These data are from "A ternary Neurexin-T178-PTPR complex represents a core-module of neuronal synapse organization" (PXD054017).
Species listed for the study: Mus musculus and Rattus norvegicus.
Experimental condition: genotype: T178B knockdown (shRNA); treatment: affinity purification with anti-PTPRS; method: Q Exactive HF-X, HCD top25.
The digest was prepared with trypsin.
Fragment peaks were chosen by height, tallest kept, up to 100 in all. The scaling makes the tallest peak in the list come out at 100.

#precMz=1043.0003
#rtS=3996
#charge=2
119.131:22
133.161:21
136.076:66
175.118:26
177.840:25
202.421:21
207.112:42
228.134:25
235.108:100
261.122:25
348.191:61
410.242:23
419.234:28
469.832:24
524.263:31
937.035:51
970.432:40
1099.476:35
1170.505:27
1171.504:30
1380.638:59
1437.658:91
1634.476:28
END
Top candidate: AYIATQGPLAETTEDFW[+15.9949]R
Probability: 75%
Also possible: n/a
Ion assignments: {"imm Y": 136.08, "y1": 175.12, "a2": 207.11, "b2": 235.11, "b3": 348.19, "b4": 419.23, "y3": 524.26, "y7": 970.43, "y8": 1099.48, "y9": 1170.51, "y9 isotope": 1171.50, "y11": 1380.64, "y12": 1437.66}